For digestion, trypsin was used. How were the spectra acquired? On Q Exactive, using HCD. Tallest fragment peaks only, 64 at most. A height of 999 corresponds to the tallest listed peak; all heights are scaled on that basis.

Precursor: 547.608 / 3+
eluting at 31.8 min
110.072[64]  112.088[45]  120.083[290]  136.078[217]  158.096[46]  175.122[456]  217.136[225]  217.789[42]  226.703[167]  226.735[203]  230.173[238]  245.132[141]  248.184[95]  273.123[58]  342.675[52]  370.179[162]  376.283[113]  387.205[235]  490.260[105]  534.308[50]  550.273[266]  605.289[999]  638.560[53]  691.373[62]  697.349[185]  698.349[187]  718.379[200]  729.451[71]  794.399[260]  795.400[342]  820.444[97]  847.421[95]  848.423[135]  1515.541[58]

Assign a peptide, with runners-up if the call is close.
[TMT6plex]-MEDLEPFYPDR
Probability correct: 99%

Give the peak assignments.
112.088 (immonium R-NH3), 120.083 (immonium F), 136.078 (immonium Y), 158.096 (y1-NH3), 175.122 (y1), 217.136 (int(PF-CO)), 230.173 (intact tag), 245.132 (int(PF)), 273.123 (y2-NH3), 370.179 (y3-NH3), 387.205 (y3), 490.260 (b2), 550.273 (y4), 605.289 (b3), 697.349 (y5), 718.379 (b4), 794.399 (y6), 847.421 (b5)